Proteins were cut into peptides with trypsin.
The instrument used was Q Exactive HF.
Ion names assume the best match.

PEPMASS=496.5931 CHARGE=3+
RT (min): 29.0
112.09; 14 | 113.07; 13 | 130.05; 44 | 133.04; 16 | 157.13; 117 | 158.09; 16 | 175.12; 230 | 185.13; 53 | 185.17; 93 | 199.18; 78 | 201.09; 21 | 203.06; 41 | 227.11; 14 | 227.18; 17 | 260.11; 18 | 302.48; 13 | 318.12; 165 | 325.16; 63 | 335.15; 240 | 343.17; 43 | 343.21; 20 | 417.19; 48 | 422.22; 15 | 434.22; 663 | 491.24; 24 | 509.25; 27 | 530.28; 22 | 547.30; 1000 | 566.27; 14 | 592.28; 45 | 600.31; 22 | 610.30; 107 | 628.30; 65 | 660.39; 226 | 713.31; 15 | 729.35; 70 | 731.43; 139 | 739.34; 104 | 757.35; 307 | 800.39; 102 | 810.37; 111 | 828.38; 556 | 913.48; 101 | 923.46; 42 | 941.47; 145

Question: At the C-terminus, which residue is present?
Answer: R (arginine).

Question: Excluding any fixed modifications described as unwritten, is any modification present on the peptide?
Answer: Yes, report carbamidomethylation on C12.

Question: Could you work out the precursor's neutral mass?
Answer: 1486.757 Da; that is (m/z − 1.00728) times 3.

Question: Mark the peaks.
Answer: y4 547.30, y3 434.22, b8 828.38, b7 757.35, y2 335.15, y1 175.12, y5 660.39, y2-NH3 318.12, b9 941.47, y6 731.43, AI-CO internal 157.13, b8-H2O 810.37, b6-H2O 610.30, b7-H2O 739.34, a8 800.39, a9 913.48, IL-CO internal 199.18, a7 729.35, b6 628.30, b3-H2O 325.16, AI internal 185.13, y3-NH3 417.19, b3 343.17, b9-H2O 923.46, b5-H2O 509.25, y4-NH3 530.28, a6 600.31, EA internal 201.09, VC[+57.0215] internal 260.11, IL internal 227.18, y1-NH3 158.09, imm C(cam) 133.04, b4-H2O 422.22, imm R-NH3 112.09

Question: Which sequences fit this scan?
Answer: EGRPSTEAILVC[+57.0215]R, probability 99%

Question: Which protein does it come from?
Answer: Polyribonucleotide nucleotidyltransferase (pnp, A0A147F1T9, Microbacterium testaceum), residues 89 to 101 (shared; other genes: 1).